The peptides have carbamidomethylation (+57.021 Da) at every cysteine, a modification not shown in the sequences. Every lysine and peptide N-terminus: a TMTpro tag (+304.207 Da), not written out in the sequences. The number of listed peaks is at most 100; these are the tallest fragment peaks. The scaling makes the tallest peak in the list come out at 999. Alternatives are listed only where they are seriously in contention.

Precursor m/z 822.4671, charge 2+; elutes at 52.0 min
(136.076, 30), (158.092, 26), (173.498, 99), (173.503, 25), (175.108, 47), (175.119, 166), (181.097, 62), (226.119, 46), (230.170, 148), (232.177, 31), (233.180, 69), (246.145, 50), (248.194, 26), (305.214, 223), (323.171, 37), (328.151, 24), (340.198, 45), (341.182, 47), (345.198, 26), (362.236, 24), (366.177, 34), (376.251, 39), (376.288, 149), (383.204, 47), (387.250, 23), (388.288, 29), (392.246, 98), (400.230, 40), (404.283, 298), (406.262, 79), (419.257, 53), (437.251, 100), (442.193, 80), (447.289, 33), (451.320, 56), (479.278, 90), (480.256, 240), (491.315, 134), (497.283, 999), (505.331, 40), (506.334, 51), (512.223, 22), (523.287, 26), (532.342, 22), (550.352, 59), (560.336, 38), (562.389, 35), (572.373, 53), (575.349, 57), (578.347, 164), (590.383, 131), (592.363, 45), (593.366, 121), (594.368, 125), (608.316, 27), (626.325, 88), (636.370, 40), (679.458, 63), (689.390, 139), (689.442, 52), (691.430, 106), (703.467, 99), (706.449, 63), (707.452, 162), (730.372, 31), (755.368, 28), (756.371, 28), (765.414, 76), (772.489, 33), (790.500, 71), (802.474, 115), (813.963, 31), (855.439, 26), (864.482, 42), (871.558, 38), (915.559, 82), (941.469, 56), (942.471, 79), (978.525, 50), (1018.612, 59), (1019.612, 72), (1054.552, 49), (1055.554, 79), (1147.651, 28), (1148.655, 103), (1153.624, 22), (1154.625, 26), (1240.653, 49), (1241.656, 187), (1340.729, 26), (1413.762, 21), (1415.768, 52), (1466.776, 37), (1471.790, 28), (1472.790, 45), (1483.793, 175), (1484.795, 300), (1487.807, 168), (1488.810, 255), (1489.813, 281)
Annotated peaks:
158.092 y1-NH3
175.119 y1
305.214 whole tag
323.171 internal PPQ
376.288 a1
383.204 y3-NH3
400.230 y3
404.283 b1
480.256 y4-NH3
491.315 b2
497.283 y4
562.389 a3
572.373 b3-H2O
590.383 b3
608.316 y5-H2O
626.325 y5
703.467 b4
755.368 y6
772.489 b5-H2O
790.500 b5
871.558 b6-H2O
941.469 y8
1018.612 b7
1019.612 b7 isotope
1054.552 y9
1147.651 b8
1153.624 y10
1154.625 y10 isotope
1240.653 y11
Proposed sequence: VSVISVEEPPQR
Probability correct: 0.99
Modifications: only the fixed ones
Calculated mass: 1642.9215 Da
Matched intensity: 39%
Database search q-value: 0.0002
Protein match: Electron transfer flavoprotein subunit beta (Etfb, Q68FU3)
Protein positions: 222-233
Taxon: Rattus norvegicus
Measured neutral mass: 1642.920 Da
Order not shown by the fragments: P10-Q11

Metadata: The sample comes from Rattus norvegicus. Recorded for this sample: material: whole brain. Digestion protease: trypsin. How were the spectra acquired? On Orbitrap Fusion, using HCD.